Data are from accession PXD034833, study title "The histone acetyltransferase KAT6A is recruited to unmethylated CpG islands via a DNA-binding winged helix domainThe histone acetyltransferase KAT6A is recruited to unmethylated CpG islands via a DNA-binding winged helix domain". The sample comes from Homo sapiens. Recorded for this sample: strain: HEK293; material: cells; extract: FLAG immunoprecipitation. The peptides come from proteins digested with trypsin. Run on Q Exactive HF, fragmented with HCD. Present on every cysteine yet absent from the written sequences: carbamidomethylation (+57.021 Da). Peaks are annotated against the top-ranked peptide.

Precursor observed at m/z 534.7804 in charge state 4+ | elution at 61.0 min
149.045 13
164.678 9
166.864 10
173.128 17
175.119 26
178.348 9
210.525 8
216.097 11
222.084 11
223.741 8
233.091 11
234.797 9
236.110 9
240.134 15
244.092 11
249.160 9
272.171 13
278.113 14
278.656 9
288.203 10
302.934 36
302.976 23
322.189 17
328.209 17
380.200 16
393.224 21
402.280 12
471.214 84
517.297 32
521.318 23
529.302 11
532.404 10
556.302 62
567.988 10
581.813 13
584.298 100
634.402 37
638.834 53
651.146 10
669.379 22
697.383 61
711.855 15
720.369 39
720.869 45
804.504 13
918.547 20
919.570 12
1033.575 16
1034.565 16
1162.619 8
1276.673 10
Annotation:
- 175.119: y1
- 216.097: NE-CO internal
- 236.110: b4++
- 244.092: NE internal
- 278.113: YN internal
- 322.189: y2
- 393.224: y3
- 471.214: b4
- 517.297: y9++
- 521.318: y4
- 556.302: a5
- 581.813: y10++
- 584.298: b5
- 634.402: y5
- 638.834: y11++
- 697.383: b6
- 711.855: y12-NH3++
- 720.369: y12++
- 720.869: y12++ isotope
- 804.504: y7
- 918.547: y8
- 1033.575: y9
- 1162.619: y10
- 1276.673: y11
Possible peptides: {"RGPCIIYNEDNGIIKAFR": "99%"}
Monoisotopic mass: 2135.0946 Da
Share of listed intensity explained: 68%
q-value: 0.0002
Taxon: Homo sapiens
Measured neutral mass: 2135.092 Da
Order not shown by the fragments: R1-C4, G12-I13